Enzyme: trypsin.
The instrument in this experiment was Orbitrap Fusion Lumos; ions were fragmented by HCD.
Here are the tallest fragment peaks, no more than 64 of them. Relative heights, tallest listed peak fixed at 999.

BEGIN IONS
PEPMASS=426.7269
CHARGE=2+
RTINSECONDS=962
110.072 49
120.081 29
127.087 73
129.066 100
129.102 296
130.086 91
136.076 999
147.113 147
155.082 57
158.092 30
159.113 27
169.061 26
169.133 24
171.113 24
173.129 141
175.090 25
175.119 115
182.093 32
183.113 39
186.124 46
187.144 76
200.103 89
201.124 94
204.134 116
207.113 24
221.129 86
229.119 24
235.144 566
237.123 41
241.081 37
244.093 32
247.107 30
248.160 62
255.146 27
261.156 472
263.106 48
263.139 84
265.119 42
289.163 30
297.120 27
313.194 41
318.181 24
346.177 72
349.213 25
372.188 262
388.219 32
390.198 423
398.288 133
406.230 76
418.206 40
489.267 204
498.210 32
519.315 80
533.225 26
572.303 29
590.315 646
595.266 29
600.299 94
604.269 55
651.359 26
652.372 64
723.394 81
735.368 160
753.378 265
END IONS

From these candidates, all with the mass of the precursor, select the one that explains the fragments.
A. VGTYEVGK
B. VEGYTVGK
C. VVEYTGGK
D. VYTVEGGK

The answer is D.

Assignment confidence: 99%
What each peak is: {"y(1)-18": 129.102, "y(1)-17": 130.086, "immonium Y": 136.076, "y(1)": 147.113, "internal TV-28": 173.129, "internal TV-18": 183.113, "y(2)-18": 186.124, "internal TV": 201.124, "y(2)": 204.134, "internal VE": 229.119, "a(2)": 235.144, "internal YT-28": 237.123, "internal EGG": 244.093, "internal YT-18": 247.107, "y(3)": 261.156, "b(2)": 263.139, "internal YT": 265.119, "b(3)-18": 346.177, "y(4)-18": 372.188, "y(4)": 390.198, "y(5)": 489.267, "y(6)-18": 572.303, "y(6)": 590.315, "y(7)-18": 735.368, "y(7)": 753.378}